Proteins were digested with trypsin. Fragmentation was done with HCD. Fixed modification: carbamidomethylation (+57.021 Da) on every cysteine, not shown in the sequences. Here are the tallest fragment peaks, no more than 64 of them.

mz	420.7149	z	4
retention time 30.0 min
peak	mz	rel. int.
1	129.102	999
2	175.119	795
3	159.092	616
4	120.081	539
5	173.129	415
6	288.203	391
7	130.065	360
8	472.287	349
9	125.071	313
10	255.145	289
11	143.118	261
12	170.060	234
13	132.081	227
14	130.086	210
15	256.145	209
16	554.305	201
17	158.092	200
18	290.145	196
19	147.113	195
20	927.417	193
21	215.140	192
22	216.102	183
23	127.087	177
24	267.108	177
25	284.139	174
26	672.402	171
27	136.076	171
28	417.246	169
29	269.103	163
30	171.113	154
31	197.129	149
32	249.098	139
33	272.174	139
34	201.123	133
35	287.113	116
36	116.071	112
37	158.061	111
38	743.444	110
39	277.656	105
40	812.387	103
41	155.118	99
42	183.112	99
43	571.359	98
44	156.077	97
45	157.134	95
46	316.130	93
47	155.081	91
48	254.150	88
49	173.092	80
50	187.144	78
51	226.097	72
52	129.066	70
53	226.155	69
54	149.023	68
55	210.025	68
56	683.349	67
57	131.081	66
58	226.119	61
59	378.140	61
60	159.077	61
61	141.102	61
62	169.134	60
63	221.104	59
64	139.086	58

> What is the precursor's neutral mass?
1678.830 Da, from (m/z − 1.00728) × 4.

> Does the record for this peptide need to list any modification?
No.

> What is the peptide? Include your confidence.
VPWEIKDEEHEIR
Confidence in the match: very high, 99%

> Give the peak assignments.
y1: 175.119
immonium W: 159.092
y2: 288.203
y4: 554.305
y1-NH3: 158.092
y7: 927.417
y3: 417.246
b2: 197.129
y4++: 277.656
y6: 812.387
y5: 683.349
a2: 169.134

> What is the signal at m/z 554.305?
At m/z 554.305: y4, corresponding to the last 4 residues (HEIR), charge 1+.